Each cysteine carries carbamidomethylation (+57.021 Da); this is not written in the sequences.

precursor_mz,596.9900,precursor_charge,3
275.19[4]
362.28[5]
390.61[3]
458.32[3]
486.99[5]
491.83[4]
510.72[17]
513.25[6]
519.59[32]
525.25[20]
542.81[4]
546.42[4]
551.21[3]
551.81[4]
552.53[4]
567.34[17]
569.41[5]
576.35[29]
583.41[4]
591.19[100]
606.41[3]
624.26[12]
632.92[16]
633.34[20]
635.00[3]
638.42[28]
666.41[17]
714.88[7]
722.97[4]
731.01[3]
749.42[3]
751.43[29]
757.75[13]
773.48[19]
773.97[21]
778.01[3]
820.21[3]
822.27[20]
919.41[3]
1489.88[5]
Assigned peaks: y3+ +GAK = 275.19 | y4+ +S = 362.28 | y5+ +Y = 525.25 | y6+ +I = 638.42 | y7+ +L = 751.43 | y12++ = 666.41 | y13++ +L = 722.97 | y14++ +T = 773.48 | b4+ = 458.32 | b9++ = 519.59 | b10++ +L = 576.35 | b11++ +I = 633.34 | b13++ +YS = 757.75 | b15++ +GA = 822.27 | y10-H2O++ = 552.53 | b10-H2O++ = 567.34 | b9-H2O++ or y14-NH3+++ = 510.72 | b11-H2O++ or b11-NH3++ = 624.26 | prec-H2O+++ = 591.19
Candidate sequences:
* GWTLPIRDVLIYSGAK, probability 0.99
Formula: C84H133N21O22
Monoisotopic mass: 1787.9934 Da
Explained intensity: 78%
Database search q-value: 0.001
Protein: Formate-tetrahydrofolate ligase (fhs, A0A975BTN9)
Position in protein: 535-550
Taxon: Desulfonema magnum
Precursor neutral mass: 1787.948 Da

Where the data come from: The sample analysed here came from Desulfonema magnum str. Montpellier. The digesting enzyme was trypsin. Note that the instrument was Bruker Daltonics amaZon series. Fragment masses are of low resolution, good to about 0.5 m/z.